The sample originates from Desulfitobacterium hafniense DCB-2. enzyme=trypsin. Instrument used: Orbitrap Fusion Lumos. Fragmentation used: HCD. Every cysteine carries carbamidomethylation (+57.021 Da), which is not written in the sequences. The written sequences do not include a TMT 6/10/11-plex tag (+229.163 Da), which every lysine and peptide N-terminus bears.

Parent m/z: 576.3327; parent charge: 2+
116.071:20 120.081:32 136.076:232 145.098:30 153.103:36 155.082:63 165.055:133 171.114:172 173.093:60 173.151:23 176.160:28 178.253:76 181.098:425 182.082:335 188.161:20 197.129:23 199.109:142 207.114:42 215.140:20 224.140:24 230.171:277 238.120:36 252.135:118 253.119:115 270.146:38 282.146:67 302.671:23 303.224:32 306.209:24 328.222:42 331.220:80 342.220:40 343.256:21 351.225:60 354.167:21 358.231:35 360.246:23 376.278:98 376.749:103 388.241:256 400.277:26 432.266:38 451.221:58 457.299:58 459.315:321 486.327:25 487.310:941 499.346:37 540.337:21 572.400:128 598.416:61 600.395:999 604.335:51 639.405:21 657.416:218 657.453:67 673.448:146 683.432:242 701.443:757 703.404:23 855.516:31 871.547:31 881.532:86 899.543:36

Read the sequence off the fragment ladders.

Precursor (2+) at m/z 576.3327: neutral mass 1150.651 Da.

Stepping through the y ions from the C-terminus, beginning from water plus a proton (19.018):
y1 182.082: +163.064 = Y
y2 253.119: +71.037 = A
y3 354.167: +101.048 = T
y4 451.221: +97.054 = P
The last y ion falls 700.44 short of MH+, which corresponds to an unread stretch

We read the b series from the N-terminus, starting from a proton (1.007):
b1 331.220: +330.213 = T with the terminal +229.16
b2 388.241: +57.021 = G
b3 487.310: +99.069 = V
b4 600.395: +113.085 = L/I
b5 701.443: +101.048 = T
b7 899.543: +198.100 = a gap that fits P + T (order open)
MH+ - H2O - last b ion: 234.10 = a gap that fits A + Y, or F + S, or H + P (order open)

The peptide comes out as TGVLTPTAY, calculated mass 1150.644 Da. Note that the steps do not separate L from I.

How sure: 0.99
Identified fragments: 136.076 -> imm(Y), 145.098 -> internal-TA-CO, 155.082 -> internal-TA-H2O, 171.114 -> internal-TP-CO, 173.093 -> internal-TA, 181.098 -> internal-TP-H2O, 182.082 -> y1, 197.129 -> internal-LT-H2O, 199.109 -> internal-TP, 215.140 -> internal-LT, 230.171 -> whole tag, 252.135 -> internal-PTA-H2O, 253.119 -> y2, 270.146 -> internal-PTA, 303.224 -> a1, 331.220 -> b1, 354.167 -> y3, 360.246 -> a2, 388.241 -> b2, 451.221 -> y4, 459.315 -> a3, 487.310 -> b3, 572.400 -> a4, 600.395 -> b4, 673.448 -> a5, 683.432 -> b5-H2O, 701.443 -> b5, 871.547 -> a7, 881.532 -> b7-H2O, 899.543 -> b7